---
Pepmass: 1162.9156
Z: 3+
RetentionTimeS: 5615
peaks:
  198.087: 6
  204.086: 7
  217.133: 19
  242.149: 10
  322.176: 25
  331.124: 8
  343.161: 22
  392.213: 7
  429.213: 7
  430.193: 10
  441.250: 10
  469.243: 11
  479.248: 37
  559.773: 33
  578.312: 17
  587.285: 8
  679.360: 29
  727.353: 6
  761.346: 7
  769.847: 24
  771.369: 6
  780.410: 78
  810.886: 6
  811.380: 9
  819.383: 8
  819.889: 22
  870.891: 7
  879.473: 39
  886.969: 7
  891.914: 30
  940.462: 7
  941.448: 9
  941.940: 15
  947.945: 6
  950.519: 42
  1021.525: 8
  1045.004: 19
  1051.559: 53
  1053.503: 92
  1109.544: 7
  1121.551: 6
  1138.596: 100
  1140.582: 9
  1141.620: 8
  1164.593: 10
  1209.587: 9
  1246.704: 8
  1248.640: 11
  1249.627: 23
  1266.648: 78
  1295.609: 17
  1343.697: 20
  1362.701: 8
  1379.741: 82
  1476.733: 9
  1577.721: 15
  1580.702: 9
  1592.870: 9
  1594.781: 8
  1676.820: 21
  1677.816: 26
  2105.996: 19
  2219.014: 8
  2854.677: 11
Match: QIPFPSGTPLHAN[Deamidated]SMVSENVIQSTAVTTVSSGTK (toss-up) / QIPFPSGTPLHANSMVSEN[Deamidated]VIQSTAVTTVSSGTK (long shot) / Q[Deamidated]IPFPSGTPLHANSMVSENVIQSTAVTTVSSGTK (long shot) / QIPFPSGTPLHANSMVSENVIQSTAVTTVSSGTK picked at isotope +1 (long shot)
From protein: Aminoacyl tRNA synthase complex-interacting multifunctional protein 1 (AIMP1, Q12904) | Residues: 77-110 | Species: Homo sapiens | Precursor neutral mass: 3485.725 Da
Identified fragments for the first candidate:
242.149  b2
322.176  b3-NH3
331.124  internal SEN
343.161  internal ENV
392.213  y4
429.213  internal PFPS
430.193  internal VSEN
469.243  b4-NH3
479.248  y5
578.312  y6
587.285  internal PFPSGT
679.360  y7
780.410  y8
879.473  y9
947.945  b18 2+
950.519  y10
1021.525  b10-NH3
1051.559  y11
1121.551  y12-NH3
1138.596  y12
1209.587  b23-H2O 2+
1248.640  y13-H2O
1249.627  y13-NH3
1266.648  y13
1295.609  b25-H2O 2+
1343.697  b13-H2O
1362.701  y14-NH3
1379.741  y14
1592.870  y16

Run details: Species sampled: Homo sapiens. Conditions of this sample: strain: NB4; material: cells; medium: RPMI-1640; method: label-free nanoLC-MS/MS, Q Exactive, Top10 HCD. Protease used: trypsin. The method of fragmentation was HCD.